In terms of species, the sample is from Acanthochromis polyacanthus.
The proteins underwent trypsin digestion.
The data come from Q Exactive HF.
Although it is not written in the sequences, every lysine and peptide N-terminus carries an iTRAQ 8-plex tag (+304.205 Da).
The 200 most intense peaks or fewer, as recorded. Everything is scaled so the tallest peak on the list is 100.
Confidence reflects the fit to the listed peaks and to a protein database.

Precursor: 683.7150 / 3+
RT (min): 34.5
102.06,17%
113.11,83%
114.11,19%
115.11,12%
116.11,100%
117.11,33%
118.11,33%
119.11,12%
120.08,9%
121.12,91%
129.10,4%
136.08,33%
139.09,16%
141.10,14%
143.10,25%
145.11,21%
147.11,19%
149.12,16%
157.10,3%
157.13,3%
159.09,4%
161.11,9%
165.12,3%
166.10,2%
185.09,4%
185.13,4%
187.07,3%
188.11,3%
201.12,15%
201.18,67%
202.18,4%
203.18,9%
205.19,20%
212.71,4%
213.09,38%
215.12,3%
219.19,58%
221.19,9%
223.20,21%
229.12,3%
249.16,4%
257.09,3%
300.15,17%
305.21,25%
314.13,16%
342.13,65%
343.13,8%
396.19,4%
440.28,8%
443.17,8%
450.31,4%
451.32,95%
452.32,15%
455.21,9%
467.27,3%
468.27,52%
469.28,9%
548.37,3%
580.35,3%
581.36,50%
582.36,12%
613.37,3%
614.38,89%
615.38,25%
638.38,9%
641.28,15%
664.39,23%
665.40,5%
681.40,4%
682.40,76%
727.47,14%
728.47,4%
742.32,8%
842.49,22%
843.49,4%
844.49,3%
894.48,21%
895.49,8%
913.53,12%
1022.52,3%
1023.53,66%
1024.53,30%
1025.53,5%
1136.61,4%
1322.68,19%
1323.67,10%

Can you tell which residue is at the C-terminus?
Lysine [K].

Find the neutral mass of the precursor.
In daltons, 2048.123, from (m/z − 1.00728) × 3.

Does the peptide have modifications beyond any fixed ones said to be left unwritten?
No.

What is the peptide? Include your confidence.
YITPDELADLYK (prob. 99%)

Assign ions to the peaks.
y1 (451.32); y2 (614.38); y3 (727.47); y4 (842.49); y5 (913.53); b1 (468.27); b2 (581.36); b5 (894.48); b6 (1023.53); b7 (1136.61); b9 (1322.68); b3-H2O (664.39); a1 (440.28); internal LA-CO (157.13); internal PD-CO (185.09); internal LA (185.13); internal AD (187.07); internal DL-CO (201.12); internal PD (213.09); internal DL (229.12); internal LAD (300.15); internal TPD (314.13); internal PDE (342.13); internal TPDE (443.17); internal PDEL (455.21); internal PDELAD (641.28); immonium E (102.06); immonium Y (136.08); tag ion (305.21); tag reporter (113.11); tag reporter (114.11); tag reporter (115.11); tag reporter (116.11); tag reporter (117.11); tag reporter (118.11); tag reporter (119.11); tag reporter (121.12); internal PDE 13C (343.13); y1 13C (452.32); b1 13C (469.28); b2 13C (582.36); y2 13C (615.38); b3-H2O 13C (665.40); y3 13C (728.47); y4 13C (843.49); b5 13C (895.49); b6 13C (1024.53); b6 13C2 (1025.53)

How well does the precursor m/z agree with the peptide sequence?
Taking 683.7170 as the calculated m/z, the error equals -2.9 ppm.

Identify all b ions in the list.
b1, b2, b5, b6, b7 and b9.

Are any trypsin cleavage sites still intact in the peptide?
Missed sites: 0.

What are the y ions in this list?
y1, y2, y3, y4 and y5.